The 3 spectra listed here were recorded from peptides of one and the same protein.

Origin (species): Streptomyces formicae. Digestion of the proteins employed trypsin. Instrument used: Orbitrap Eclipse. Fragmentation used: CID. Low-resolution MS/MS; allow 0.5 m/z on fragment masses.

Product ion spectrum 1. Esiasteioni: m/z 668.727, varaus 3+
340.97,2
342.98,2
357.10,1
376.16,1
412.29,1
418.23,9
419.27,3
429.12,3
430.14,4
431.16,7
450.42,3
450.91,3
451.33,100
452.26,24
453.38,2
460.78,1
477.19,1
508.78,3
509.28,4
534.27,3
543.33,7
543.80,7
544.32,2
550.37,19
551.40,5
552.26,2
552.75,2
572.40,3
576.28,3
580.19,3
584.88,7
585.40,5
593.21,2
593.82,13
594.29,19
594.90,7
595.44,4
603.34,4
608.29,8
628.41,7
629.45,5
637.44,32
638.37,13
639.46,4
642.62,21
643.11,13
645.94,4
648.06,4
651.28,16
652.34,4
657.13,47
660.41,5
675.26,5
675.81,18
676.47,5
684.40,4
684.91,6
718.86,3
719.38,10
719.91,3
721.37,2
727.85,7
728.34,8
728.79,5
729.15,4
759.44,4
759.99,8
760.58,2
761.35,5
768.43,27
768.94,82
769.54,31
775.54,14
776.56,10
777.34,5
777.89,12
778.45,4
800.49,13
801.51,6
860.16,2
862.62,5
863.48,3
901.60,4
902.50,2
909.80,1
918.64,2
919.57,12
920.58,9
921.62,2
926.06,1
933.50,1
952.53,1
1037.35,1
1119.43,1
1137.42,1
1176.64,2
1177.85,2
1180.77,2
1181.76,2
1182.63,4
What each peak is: 451.33 y1, 550.37 y2, 637.44 y3, 800.49 y4, 418.23 b1, 628.41 b3, 775.54 b4, 862.62 b5, 919.57 b6, 508.78 b7 2+, 684.40 b10 2+, 777.89 b12 2+, 593.82 b9-H2O 2+, 768.43 b12-H2O 2+, 719.38 b11-H2O 2+ or b11-NH3 2+, 419.27 b1 13C, 452.26 y1 13C, 551.40 y2 13C, 638.37 y3 13C, 801.51 y4 13C, 863.48 b5 13C
Proposed peptide: (tmtpro)-LPLFSGPSTYSVK(tmtpro) 0.99

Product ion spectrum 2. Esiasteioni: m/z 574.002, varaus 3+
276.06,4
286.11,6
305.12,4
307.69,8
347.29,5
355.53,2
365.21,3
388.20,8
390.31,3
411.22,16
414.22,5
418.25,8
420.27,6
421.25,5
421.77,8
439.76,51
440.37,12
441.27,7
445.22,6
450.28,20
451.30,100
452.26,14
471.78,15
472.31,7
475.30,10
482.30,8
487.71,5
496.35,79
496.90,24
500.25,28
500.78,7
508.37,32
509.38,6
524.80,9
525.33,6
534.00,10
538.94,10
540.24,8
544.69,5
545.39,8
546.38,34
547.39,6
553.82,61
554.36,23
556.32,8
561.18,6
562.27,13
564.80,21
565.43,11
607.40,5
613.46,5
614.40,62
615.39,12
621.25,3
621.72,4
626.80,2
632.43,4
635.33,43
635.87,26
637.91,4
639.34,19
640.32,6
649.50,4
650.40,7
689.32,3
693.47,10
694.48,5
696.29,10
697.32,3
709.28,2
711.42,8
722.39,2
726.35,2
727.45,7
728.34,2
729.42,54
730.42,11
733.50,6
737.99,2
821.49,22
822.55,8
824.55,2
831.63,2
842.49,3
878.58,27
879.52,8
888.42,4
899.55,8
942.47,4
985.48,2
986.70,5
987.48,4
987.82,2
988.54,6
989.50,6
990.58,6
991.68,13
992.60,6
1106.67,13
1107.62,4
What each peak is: 451.30 y1, 614.40 y2, 307.69 y2 2+, 729.42 y3, 842.49 y4, 421.77 y4 2+, 899.55 y5, 450.28 y5 2+, 418.25 b1, 546.38 b2, 693.47 b3, 821.49 b4, 411.22 b4 2+, 878.58 b5, 439.76 b5 2+, 991.68 b6, 496.35 b6 2+, 1106.67 b7, 553.82 b7 2+, 635.33 b8 2+, 711.42 y3-H2O, 390.31 a1, 452.26 y1 13C, 547.39 b2 13C, 615.39 y2 13C, 694.48 b3 13C, 730.42 y3 13C, 822.55 b4 13C, 879.52 b5 13C, 992.60 b6 13C, 1107.62 b7 13C
Proposed peptide: (tmtpro)-IQFQGLDYK(tmtpro) 0.99

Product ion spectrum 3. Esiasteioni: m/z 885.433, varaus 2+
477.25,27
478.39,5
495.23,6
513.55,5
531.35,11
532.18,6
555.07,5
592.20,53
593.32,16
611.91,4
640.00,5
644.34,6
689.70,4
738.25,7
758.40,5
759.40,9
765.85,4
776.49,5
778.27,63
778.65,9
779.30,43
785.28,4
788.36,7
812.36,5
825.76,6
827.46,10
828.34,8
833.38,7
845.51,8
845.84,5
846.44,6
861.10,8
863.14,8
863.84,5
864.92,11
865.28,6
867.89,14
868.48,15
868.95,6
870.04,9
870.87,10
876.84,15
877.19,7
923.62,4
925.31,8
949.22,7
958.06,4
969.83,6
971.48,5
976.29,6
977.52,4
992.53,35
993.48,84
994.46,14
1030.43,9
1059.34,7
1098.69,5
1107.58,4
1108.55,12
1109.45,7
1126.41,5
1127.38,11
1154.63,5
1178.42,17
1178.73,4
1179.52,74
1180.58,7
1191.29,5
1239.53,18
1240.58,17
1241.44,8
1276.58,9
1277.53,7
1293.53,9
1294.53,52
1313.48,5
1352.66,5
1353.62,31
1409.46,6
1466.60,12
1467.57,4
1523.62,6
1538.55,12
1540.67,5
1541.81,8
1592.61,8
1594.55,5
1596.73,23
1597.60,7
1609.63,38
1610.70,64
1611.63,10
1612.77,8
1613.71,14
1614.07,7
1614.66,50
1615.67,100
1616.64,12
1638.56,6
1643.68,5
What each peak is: 531.35 y4, 644.34 y5, 758.40 y6, 845.51 y7, 992.53 y8, 1107.58 y9, 1178.42 y10, 1293.53 y11, 477.25 b2, 592.20 b3, 778.27 b5, 925.31 b6, 1126.41 b8, 1239.53 b9, 1352.66 b10, 1466.60 b11, 827.46 y7-H2O, 1276.58 y11-NH3, 478.39 b2 13C, 593.32 b3 13C, 1240.58 b9 13C, 1277.53 y11-NH3 13C, 1467.57 b11 13C
Proposed peptide: (tmtpro)-GDDADFSNIINER 0.99

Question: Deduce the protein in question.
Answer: Oligopeptide ABC transporter, periplasmic oligopeptide-binding protein OppA (KY5_0067, A0A291Q0Q4).

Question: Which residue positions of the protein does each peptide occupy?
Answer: IQFQGLDYK (340-348), GDDADFSNIINER (439-451), LPLFSGPSTYSVK (525-537).

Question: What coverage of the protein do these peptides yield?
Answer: Coverage by residue: 35 of 560 (6%).